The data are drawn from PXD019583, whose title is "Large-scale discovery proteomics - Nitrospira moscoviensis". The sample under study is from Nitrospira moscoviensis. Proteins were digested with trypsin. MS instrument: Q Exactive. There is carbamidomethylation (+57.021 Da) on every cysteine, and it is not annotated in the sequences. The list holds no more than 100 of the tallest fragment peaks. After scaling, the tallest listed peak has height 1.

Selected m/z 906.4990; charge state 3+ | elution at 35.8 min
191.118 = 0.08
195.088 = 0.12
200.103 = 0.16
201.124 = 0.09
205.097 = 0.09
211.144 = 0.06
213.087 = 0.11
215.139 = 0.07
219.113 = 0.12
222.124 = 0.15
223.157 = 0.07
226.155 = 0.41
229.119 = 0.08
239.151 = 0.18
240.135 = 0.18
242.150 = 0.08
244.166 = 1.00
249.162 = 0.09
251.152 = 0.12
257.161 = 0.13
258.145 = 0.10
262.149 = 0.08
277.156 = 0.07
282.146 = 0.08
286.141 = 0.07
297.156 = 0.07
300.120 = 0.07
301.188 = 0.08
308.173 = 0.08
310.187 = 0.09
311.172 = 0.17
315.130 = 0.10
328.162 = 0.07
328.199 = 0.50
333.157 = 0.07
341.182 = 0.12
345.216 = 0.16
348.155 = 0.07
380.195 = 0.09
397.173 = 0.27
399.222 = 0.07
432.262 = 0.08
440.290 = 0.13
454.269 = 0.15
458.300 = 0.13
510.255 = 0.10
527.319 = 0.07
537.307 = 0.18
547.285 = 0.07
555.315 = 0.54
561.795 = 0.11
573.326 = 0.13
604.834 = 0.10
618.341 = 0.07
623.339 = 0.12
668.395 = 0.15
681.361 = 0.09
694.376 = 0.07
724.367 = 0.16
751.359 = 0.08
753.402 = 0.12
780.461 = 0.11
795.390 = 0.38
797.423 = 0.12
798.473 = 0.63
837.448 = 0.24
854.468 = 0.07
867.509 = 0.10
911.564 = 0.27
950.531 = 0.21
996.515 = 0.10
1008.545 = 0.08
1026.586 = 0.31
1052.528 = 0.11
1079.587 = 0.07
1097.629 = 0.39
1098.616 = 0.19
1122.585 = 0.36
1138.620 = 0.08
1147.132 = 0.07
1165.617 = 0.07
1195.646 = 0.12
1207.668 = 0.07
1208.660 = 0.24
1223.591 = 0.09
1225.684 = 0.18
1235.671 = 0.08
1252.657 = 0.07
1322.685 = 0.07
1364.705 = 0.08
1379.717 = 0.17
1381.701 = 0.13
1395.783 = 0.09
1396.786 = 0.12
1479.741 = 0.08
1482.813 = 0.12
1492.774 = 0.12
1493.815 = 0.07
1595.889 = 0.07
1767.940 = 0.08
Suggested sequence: KQAPPSDLLGDLSGLQADLPKDLTPK (0.99)
Chemical formula: C120H201N31O40 | Mass error: +3.8 ppm | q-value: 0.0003 | Species: Nitrospira moscoviensis | Measured neutral mass: 2716.475 Da
Fragment annotation: internal-QA (200.103), internal-LS (201.124), internal-LP (211.144), internal-LT (215.139), y2-H2O (226.155), internal-DL (229.119), b2-H2O (239.151), b2-NH3 (240.135), internal-LQ (242.150), y2 (244.166), b2 (257.161), internal-LSG (258.145), internal-PPS (282.146), internal-LGD (286.141), internal-QAP (297.156), internal-PSD (300.120), b3-H2O (310.187), b3-NH3 (311.172), internal-QAD (315.130), b3 (328.199), internal-PKD (341.182), y3 (345.216), internal-PPSD (397.173), internal-DLLG (399.222), y4-H2O (440.290), internal-DLPK (454.269), y4 (458.300), internal-PPSDL (510.255), y5-H2O (555.315), b11++ (561.795), y5 (573.326), y11-NH3++ (604.834), b12++ (618.341), internal-PPSDLL (623.339), b14-H2O++ (681.361), b7 (724.367), y7-H2O (780.461), y7 (798.473), b8 (837.448), y8 (911.564), b9 (950.531), y9 (1026.586), y10 (1097.629), b11 (1122.585), y22-NH3++ (1138.620), y22++ (1147.132), y23++ (1195.646), y11-H2O (1207.668), y11-NH3 (1208.660), y11 (1225.684), b12 (1235.671), b13 (1322.685), b14 (1379.717), y13 (1395.783), y13 13C (1396.786), y14 (1482.813), y15 (1595.889), y17 (1767.940)